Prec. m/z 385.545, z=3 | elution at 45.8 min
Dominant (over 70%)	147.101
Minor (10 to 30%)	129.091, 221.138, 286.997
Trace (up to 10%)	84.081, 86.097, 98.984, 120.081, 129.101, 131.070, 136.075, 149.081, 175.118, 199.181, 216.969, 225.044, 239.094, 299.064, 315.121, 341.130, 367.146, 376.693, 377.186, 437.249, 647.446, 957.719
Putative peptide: KFDLDVYVR
How sure: very likely, 85%
PTMs: none
Calculated mass: 1153.6132 Da
Share of listed intensity explained: 15%
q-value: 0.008
From protein: COMPASS component SHG1 (SHG1, P38337)
Protein positions: 103-111
Protein's organism: Saccharomyces cerevisiae
Neutral mass: 1153.613 Da
Order not shown by the fragments: K1-V6, Y7-V8
Assignments: 86.097: L/I immonium; 437.249: y3; 84.081: K-NH3 immonium; 136.075: Y immonium; 175.118: y1; 120.081: F immonium

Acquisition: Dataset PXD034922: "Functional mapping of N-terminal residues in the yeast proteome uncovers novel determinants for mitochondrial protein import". Source organism: Saccharomyces cerevisiae. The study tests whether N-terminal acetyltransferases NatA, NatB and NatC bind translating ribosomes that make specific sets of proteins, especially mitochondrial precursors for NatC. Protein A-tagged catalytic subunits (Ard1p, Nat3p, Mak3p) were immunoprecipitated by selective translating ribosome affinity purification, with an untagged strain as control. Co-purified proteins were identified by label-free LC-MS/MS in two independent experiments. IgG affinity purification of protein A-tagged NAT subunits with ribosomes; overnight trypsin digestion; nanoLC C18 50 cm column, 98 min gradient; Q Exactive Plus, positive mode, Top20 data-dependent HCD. Sample conditions: strain: BY4741; material: cells; genotype: NAT3-protein A tagged; treatment: bait Nat3p (NatB); extract: IgG affinity purification of translating ribosomes (sel-TRAP). The proteins had been digested by trypsin. These are HCD spectra.